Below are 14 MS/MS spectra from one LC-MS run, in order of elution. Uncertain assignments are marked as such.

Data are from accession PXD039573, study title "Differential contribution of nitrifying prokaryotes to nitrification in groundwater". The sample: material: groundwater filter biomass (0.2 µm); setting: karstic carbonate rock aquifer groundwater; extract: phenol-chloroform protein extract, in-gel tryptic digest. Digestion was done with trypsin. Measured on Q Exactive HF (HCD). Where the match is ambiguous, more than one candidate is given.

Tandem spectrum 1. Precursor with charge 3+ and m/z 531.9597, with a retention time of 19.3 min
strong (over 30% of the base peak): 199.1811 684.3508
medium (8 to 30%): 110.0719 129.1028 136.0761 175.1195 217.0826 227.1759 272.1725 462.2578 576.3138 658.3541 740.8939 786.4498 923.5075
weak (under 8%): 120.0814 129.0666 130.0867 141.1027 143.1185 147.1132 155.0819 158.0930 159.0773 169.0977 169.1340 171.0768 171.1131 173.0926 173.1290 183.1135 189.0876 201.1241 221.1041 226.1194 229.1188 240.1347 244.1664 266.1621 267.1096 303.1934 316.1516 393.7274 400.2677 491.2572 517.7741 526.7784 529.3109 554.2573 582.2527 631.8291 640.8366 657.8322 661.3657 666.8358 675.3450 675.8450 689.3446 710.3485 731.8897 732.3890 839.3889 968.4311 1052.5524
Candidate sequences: none found
Observed mass: 1592.857 Da

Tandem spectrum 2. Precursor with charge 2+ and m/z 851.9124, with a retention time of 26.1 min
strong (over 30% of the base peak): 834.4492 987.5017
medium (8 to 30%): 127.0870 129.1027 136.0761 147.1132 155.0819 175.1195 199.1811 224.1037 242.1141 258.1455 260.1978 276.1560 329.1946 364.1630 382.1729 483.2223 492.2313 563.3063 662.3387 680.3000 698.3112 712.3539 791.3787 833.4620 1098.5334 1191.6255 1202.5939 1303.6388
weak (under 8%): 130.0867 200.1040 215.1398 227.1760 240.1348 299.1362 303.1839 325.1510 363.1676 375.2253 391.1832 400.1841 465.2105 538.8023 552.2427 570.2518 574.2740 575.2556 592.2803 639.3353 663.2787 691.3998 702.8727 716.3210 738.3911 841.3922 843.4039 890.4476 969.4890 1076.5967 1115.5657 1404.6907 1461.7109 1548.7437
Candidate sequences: {"GPSGTTSQPVEGLTDEK": "99%"}
Modifications: none
Molecular formula: C70H115N19O30
Precursor mass error: +2.7 ppm
Observed mass: 1701.810 Da
Interpreted peaks: 127.09 a2+, 129.10 y1-H2O+, 130.09 y1-NH3+, 147.11 y1+, 155.08 b2+, 215.14 int(LT), 224.10 b3-H2O+, 242.11 b3+, 258.15 y2-H2O+, 276.16 y2+, 299.14 b4+, 382.17 b5-H2O+, 391.18 y3+, 400.18 b5+, 483.22 b6-H2O+, 492.23 y4+, 570.25 b7-H2O+, 662.34 y6+, 698.31 b8-H2O+, 716.32 b8+, 791.38 y7+, 843.40 prec-NH3++, 890.45 y8+, 969.49 y9-H2O+, 987.50 y9+, 1098.53 y10-NH3+, 1115.57 y10+, 1202.59 y11+, 1303.64 y12+, 1404.69 y13+, 1461.71 y14+, 1548.74 y15+

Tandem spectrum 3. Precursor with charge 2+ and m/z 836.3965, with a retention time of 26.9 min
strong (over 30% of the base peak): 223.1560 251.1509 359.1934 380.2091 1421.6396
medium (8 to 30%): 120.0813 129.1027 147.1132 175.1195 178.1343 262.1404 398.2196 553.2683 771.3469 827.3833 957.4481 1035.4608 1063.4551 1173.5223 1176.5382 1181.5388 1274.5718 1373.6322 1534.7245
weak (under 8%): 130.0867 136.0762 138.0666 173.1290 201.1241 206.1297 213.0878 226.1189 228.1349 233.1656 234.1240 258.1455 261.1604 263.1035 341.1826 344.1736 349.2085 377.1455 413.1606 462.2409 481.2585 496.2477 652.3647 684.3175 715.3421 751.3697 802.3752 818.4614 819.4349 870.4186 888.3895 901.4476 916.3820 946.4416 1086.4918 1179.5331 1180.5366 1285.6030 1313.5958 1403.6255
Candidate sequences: {"HLFTSESVSMGHPDK": "99%"}
Modifications: none
Molecular formula: C72H110N20O24S
Precursor mass error: +3.7 ppm
Observed mass: 1670.778 Da
Interpreted peaks: 120.08 imm. F, 129.10 y1-H2O+, 130.09 y1-NH3+, 147.11 y1+, 213.09 int(PD), 223.16 a2+, 233.17 int(LF-CO), 251.15 b2+, 261.16 int(LF), 262.14 y2+, 341.18 y3-H2O+, 359.19 y3+, 380.21 b3-H2O+, 398.22 b3+, 413.16 int(SMGH), 481.26 b4-H2O+, 496.25 y4+, 553.27 y5+, 684.32 y6+, 715.34 b6+, 771.35 y7+, 802.38 b7+, 827.38 prec-H2O++, 870.42 y8+, 901.45 b8+, 957.45 y9+, 1086.49 y10+, 1173.52 y11+, 1176.54 b11+, 1274.57 y12+, 1285.60 a12+, 1313.60 b12+, 1403.63 y13-H2O+, 1421.64 y13+, 1534.72 y14+

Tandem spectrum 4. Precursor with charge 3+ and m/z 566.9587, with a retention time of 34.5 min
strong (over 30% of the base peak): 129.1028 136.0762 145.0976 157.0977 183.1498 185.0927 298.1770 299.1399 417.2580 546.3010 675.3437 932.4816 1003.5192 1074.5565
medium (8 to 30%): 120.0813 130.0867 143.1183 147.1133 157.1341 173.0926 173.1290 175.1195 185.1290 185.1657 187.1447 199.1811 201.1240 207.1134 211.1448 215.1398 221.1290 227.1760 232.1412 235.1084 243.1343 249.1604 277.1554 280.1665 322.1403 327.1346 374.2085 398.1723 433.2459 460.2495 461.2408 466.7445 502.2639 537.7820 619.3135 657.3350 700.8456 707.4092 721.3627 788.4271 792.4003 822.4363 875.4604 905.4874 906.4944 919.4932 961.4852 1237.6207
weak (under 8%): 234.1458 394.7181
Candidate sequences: {"SPIYYAAGSIEEGKGR via the M+1 peak": "99%"}
Modifications: none
Molecular formula: C75H116N20O25
Observed mass: 1697.854 Da (M+1 peak)
Interpreted peaks: 136.08 imm. Y, 157.10 a2+, 173.13 int(SI-CO), 175.12 y1+, 183.15 int(PI-CO), 185.09 b2+, 201.12 int(SI), 207.11 int(YA-CO), 211.14 int(PI), 215.14 int(IE-CO), 232.14 y2+, 235.11 int(YA), 243.13 int(IE), 249.16 int(IY-CO), 277.16 int(IY), 280.17 b3-H2O+, 298.18 b3+, 299.14 int(YY-CO), 327.13 int(YY), 374.21 int(PIY), 394.72 y7++, 398.17 int(YYA), 417.26 y4+, 433.25 a4+, 461.24 b4+, 466.74 y9++, 502.26 y10++, 537.78 y11++, 546.30 y5+, 619.31 y12++, 657.34 y6-H2O+, 675.34 y6+, 700.85 y13++, 788.43 y7+, 875.46 y8+, 932.48 y9+, 1003.52 y10+, 1074.56 y11+, 1237.62 y12+

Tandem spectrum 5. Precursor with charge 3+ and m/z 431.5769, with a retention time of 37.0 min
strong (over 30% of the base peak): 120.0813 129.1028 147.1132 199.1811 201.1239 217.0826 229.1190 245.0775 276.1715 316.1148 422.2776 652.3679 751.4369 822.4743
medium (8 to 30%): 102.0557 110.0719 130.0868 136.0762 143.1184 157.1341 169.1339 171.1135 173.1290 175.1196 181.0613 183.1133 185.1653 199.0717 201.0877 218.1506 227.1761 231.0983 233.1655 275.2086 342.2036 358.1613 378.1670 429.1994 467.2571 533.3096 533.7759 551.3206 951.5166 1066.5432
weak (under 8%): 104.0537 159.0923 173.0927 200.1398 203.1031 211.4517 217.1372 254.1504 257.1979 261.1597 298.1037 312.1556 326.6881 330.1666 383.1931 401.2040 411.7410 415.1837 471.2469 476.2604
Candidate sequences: {"LLDEALSEFKK": "90%"}
Modifications: none
Molecular formula: C59H97N13O19
Precursor mass error: +5.0 ppm
Observed mass: 1291.709 Da
Interpreted peaks: 102.06 imm. E, 120.08 imm. F, 129.10 y1-H2O+, 130.09 y1-NH3+, 147.11 y1+, 199.18 a2+, 227.18 b2+, 257.20 y2-H2O+, 275.21 y2+, 298.10 int(DEA-H2O), 312.16 int(LSE-H2O), 316.11 int(DEA), 330.17 int(LSE), 342.20 b3+, 358.16 int(LDE), 401.20 int(EALS), 411.74 y7++, 422.28 y3+, 429.20 int(LDEA), 467.26 y8-H2O++, 471.25 b4+, 476.26 y8++, 533.31 y4-H2O+, 533.78 y9++, 551.32 y4+, 751.44 y6+, 822.47 y7+, 951.52 y8+, 1066.54 y9+

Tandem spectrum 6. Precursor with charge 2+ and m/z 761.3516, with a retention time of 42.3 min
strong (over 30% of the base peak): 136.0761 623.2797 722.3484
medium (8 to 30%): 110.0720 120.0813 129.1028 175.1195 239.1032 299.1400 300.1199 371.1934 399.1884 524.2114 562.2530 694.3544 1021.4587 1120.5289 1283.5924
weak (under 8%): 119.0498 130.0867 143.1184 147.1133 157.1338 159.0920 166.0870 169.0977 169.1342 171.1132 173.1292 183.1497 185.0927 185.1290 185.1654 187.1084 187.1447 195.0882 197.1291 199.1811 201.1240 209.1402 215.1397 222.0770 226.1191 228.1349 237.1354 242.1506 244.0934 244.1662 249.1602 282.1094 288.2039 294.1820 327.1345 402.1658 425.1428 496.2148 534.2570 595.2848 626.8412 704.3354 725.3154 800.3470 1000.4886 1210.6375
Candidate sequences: {"HGDDVVVPSDVYYG": "99%"}
Modifications: none
Molecular formula: C68H96N16O24
Precursor mass error: +6.8 ppm
Observed mass: 1520.689 Da
Interpreted peaks: 110.07 imm. H, 136.08 imm. Y, 169.13 int(VP-CO), 185.09 int(PS), 195.09 b2+, 197.13 int(VP), 239.10 y2+, 282.11 int(PSD-H2O), 299.14 int(YY-CO), 300.12 int(PSD), 327.13 int(YY), 399.19 int(VPSD), 402.17 y3+, 425.14 b4+, 496.21 a5+, 524.21 b5+, 562.25 int(PSDVY), 595.28 a6+, 623.28 b6+, 694.35 a7+, 704.34 b7-H2O+, 722.35 b7+, 725.32 int(PSDVYY), 800.35 y7+, 1021.46 b10+, 1120.53 b11+, 1283.59 b12+

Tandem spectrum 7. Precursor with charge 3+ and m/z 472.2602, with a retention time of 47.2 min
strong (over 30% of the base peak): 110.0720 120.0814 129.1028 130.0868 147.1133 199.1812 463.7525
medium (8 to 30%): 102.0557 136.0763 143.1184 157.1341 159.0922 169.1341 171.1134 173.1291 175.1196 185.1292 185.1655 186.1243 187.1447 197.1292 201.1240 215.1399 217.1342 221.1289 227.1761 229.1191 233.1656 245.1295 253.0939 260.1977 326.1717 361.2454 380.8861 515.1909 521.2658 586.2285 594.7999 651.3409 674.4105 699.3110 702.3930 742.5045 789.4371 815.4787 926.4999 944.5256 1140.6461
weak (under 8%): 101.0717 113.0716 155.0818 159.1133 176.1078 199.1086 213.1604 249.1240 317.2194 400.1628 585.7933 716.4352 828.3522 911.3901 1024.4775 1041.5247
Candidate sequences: none found
Observed mass: 1413.759 Da

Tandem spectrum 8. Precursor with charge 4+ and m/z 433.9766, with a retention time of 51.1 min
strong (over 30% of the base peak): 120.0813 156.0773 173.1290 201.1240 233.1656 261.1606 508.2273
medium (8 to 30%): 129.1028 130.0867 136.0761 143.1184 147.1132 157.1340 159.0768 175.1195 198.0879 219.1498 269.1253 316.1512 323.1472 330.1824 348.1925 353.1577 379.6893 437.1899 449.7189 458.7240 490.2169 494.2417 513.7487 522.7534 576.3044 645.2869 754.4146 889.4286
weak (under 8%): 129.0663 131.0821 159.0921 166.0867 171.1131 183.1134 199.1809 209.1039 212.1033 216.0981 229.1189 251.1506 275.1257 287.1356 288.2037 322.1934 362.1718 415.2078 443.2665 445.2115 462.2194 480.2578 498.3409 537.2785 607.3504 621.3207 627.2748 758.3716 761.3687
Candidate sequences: {"FISLDLGASALHASGHH": "75%"}
Observed mass: 1731.877 Da
Interpreted peaks: 120.08 imm. F, 129.07 int(GA), 131.08 int(AS-CO), 143.12 int(LG-CO), 156.08 y1+, 159.08 int(AS), 171.11 int(LG), 173.13 int(IS-CO), 183.11 int(IS-H2O), 198.09 int(GAS-H2O), 201.12 int(IS), 209.10 int(HA), 216.10 int(GAS), 229.12 int(LD), 233.17 a2+, 251.15 int(LH), 261.16 b2+, 275.13 y2-H2O+, 287.14 int(GASA), 316.15 int(SLD), 323.15 y6++, 330.18 b3-H2O+, 348.19 b3+, 353.16 int(HASG), 379.69 y7++, 415.21 y8++, 437.19 y4+, 443.27 b4-H2O+, 449.72 y9-H2O++, 458.72 y9++, 490.22 y5-H2O+, 494.24 y10++, 508.23 y5+, 513.75 y11-H2O++, 522.75 y11++, 576.30 b5+, 627.27 y6-H2O+, 645.29 y6+, 758.37 y7+

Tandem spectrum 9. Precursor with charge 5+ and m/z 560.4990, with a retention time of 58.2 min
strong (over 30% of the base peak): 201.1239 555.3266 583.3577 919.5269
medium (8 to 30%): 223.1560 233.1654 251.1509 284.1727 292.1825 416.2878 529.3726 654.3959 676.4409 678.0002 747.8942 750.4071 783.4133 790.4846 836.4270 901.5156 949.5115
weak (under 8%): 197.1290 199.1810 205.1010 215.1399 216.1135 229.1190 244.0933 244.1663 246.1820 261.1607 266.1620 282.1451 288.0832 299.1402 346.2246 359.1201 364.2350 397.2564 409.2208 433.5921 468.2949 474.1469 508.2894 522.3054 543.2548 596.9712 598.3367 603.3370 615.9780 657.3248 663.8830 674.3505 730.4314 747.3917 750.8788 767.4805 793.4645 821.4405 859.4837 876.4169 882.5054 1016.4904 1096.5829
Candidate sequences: {"HIISALDHKPTVTMD(me)DGADLVSAIHK": "30%", "HIISALDHKPTVTMDD(me)GADLVSAIHK": "30%", "HIISALDHK(me)PTVTMDDGADLVSAIHK": "15%", "HIISALD(me)HKPTVTMDDGADLVSAIHK": "10%"}
Same sequence; the site is what is uncertain.
Observed mass: 2797.459 Da
Interpreted peaks for the first candidate: 223.16 a2+, 244.09 int(DGA), 251.15 b2+, 266.16 y2-H2O+, 284.17 y2+, 346.22 b3-H2O+, 359.12 int(DGAD), 364.24 b3+, 397.26 y3+, 409.22 int(SAIH), 468.29 y4+, 508.29 b9++, 522.31 b5+, 555.33 y5+, 596.97 b16+++, 598.34 b11-H2O++, 615.98 b17+++, 654.40 y6+, 678.00 b19+++, 767.48 y7+, 882.51 y8+, 1016.49 b19++

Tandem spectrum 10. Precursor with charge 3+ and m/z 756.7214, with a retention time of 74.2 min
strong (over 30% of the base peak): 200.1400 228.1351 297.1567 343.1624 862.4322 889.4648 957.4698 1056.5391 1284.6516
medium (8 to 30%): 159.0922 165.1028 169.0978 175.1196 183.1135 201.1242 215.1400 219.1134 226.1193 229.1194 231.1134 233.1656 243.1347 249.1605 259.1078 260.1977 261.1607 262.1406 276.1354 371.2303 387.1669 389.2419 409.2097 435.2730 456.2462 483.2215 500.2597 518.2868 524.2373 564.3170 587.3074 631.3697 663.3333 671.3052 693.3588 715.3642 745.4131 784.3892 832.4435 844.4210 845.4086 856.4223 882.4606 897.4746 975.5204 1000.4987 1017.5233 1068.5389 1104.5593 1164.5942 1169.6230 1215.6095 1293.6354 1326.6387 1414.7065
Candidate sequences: none found
Observed mass: 2267.142 Da

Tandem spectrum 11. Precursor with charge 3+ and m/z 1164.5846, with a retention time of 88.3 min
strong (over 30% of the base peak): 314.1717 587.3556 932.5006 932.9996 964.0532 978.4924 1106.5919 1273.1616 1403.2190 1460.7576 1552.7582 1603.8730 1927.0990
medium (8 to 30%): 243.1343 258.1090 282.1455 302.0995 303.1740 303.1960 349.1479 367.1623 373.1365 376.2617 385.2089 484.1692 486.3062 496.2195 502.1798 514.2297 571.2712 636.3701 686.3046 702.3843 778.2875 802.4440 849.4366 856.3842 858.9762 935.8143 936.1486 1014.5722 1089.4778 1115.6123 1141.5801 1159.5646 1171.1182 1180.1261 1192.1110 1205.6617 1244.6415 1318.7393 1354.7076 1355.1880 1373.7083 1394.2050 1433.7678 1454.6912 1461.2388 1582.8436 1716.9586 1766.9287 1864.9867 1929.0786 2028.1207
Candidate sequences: {"ALEAGEDPYGEESDTPIIGLDLVKEFDTPTLR via the M+1 peak": "99%"}
Modifications: none
Molecular formula: C154H240N36O56
Observed mass: 3490.732 Da (M+1 peak)
Interpreted peaks: 243.13 int(LE), 258.11 int(EAG), 302.10 int(GED), 314.17 b3+, 373.14 int(AGED), 385.21 b4+, 486.31 y4+, 571.27 b6+, 587.36 y5+, 686.30 b7+, 702.38 y6+, 802.44 y14++, 849.44 y7+, 858.98 y15++, 964.05 y17++, 978.49 y8+, 1014.57 y18++, 1106.59 y9+, 1115.61 y20++, 1171.12 y21-H2O++, 1180.13 y21++, 1205.66 y10+, 1244.64 y22++, 1273.16 y23++, 1318.74 y11+, 1354.71 y24++, 1394.21 y25-H2O++, 1403.22 y25++, 1433.77 y12+, 1603.87 y14+, 1716.96 y15+, 1927.10 y17+, 2028.12 y18+

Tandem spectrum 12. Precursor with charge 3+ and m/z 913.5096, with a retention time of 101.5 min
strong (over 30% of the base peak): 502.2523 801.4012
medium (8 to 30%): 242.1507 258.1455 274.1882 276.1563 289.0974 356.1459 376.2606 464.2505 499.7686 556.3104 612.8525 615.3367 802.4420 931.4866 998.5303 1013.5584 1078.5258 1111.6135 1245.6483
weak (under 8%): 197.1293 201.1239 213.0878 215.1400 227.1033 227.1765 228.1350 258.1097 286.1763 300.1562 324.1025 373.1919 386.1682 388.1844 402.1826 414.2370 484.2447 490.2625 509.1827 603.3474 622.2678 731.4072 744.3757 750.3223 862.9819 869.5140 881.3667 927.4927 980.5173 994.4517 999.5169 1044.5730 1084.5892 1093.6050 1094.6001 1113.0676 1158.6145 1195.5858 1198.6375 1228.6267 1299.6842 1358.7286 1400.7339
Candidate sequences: {"VALQN(deam)GASIAALLLTTNAVIGEIPEEK via the M+2 peak": "85%"}
Modifications: deamidation on N5
Molecular formula: C121H206N30O41
Observed mass: 2737.507 Da (M+2 peak)
Interpreted peaks: 258.15 y2-H2O+, 276.16 y2+, 300.16 int(IGE), 356.15 int(PEE), 388.18 int(TTNA), 484.24 y4-H2O+, 502.25 y4+, 615.34 y5+, 744.38 y6+, 801.40 y7+, 1013.56 y9+, 1084.59 y10+, 1198.64 y11+, 1299.68 y12+, 1400.73 y13+

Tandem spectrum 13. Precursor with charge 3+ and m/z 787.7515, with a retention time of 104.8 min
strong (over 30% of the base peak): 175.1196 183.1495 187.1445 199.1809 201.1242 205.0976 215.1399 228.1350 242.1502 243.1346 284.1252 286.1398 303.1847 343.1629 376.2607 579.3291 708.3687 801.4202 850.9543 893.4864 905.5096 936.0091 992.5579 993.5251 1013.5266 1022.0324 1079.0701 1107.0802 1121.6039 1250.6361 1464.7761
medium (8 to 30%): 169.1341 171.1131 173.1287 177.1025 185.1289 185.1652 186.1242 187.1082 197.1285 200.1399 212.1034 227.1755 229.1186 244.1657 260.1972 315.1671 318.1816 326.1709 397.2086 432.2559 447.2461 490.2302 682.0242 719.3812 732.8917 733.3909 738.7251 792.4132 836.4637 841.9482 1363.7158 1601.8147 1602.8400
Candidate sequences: {"FGLGDGIVHTLEEVGKEFGVTR via the M+1 peak": "99%"}
Modifications: none
Molecular formula: C106H166N28O33
Observed mass: 2360.233 Da (M+1 peak)
Interpreted peaks: 171.11 int(GL), 173.13 int(VT-CO), 175.12 y1+, 177.10 a2+, 186.12 int(GK), 187.14 int(TL-CO), 197.13 int(TL-H2O), 201.12 int(VT), 205.10 b2+, 215.14 int(TL), 228.14 int(GLG), 229.12 int(EV), 243.13 int(LE), 286.14 int(LGD), 315.17 int(GKE), 318.18 b3+, 343.16 int(GLGD), 432.26 y4+, 447.25 y8++, 490.23 b5+, 579.33 y5+, 708.37 y6+, 719.38 y20+++, 732.89 y13++, 733.39 y13++ iso1, 792.41 y14-H2O++, 801.42 y14++, 836.46 y7+, 841.95 y15-H2O++, 850.95 y15++, 893.49 y8+, 936.01 y17++, 992.56 y9+, 993.53 y18++, 1013.53 y19-NH3++, 1022.03 y19++, 1107.08 y21++, 1121.60 y10+, 1250.64 y11+, 1363.72 y12+, 1464.78 y13+, 1601.81 y14+

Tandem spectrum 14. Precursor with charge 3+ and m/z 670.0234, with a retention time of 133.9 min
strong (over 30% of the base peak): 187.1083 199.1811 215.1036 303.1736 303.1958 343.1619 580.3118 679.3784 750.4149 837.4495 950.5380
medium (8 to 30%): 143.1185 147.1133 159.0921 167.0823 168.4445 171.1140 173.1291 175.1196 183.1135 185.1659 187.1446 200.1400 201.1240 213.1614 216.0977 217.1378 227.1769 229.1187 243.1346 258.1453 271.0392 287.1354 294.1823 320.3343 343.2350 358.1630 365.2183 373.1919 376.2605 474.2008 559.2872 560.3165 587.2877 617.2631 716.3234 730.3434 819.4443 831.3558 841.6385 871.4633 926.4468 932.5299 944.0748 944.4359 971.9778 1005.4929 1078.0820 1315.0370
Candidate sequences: {"DVQMLEDLILSAVSQAFK via the M+1 peak": "99%"}
Modifications: none
Molecular formula: C89H147N21O29S
Observed mass: 2007.048 Da (M+1 peak)
Interpreted peaks: 143.12 int(AV-CO), 147.11 y1+, 171.11 int(AV), 173.13 int(LS-CO), 183.11 y3++, 187.11 a2+, 199.18 int(LI-CO), 201.12 int(LS), 215.10 b2+, 216.10 int(SQ), 227.18 int(LI), 229.12 int(DL), 243.13 int(LE), 258.15 int(SAV), 287.14 int(SQA), 294.18 y2+, 343.16 b3+, 358.16 int(LED), 365.22 y3+, 373.19 int(QML), 474.20 b4+, 580.31 y5+, 587.29 b5+, 679.38 y6+, 716.32 b6+, 750.41 y7+, 819.44 y8-H2O+, 831.36 b7+, 837.45 y8+, 932.53 y9-H2O+, 944.44 b8+, 950.54 y9+